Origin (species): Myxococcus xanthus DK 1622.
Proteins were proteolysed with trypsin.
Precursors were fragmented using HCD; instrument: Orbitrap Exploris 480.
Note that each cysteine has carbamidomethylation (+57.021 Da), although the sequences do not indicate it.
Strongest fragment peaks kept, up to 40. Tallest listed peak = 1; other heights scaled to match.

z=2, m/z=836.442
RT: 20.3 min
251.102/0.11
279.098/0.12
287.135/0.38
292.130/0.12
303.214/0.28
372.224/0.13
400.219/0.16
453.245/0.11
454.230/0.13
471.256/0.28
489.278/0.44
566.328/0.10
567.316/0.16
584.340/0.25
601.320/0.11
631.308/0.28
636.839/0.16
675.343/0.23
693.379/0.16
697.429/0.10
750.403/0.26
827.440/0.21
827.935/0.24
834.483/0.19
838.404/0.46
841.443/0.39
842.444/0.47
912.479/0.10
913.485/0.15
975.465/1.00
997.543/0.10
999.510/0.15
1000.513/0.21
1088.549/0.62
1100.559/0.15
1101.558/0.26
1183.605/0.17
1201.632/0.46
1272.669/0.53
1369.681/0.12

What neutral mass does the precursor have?
Result 1670.869 Da; calc: (m/z − 1.00728) × 2.

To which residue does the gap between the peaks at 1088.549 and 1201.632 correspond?
The two peaks differ by 113.083; this matches leucine or isoleucine (L/I), residue mass 113.084.

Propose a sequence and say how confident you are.
- TANIALLHYADGEKR - secure, 99%

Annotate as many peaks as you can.
287.135 is b3, 303.214 is y2, 372.224 is a4, 400.219 is b4, 453.245 is b5-H2O, 454.230 is b5-NH3, 471.256 is b5, 489.278 is y4, 566.328 is b6-H2O, 567.316 is b6-NH3, 584.340 is b6, 601.320 is y10^2+, 636.839 is y11^2+, 675.343 is y6, 693.379 is y12^2+, 697.429 is b7, 750.403 is y13^2+, 827.440 is prec-H2O^2+, 827.935 is prec-NH3^2+, 834.483 is b8, 838.404 is y7, 975.465 is y8, 997.543 is b9, 1088.549 is y9, 1183.605 is b11, 1201.632 is y10, 1272.669 is y11, 1369.681 is b13

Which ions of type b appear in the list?
b3, b4, b5, b6, b7, b8, b9, b11 and b13.

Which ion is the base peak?
The identity of the m/z 975.465 peak is y8: the last 8 residues (HYADGEKR), charge 1+.

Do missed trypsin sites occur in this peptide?
1 found, after K14.

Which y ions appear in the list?
y2, y4, y6, y7, y8, y9, y10, y11, y12 and y13.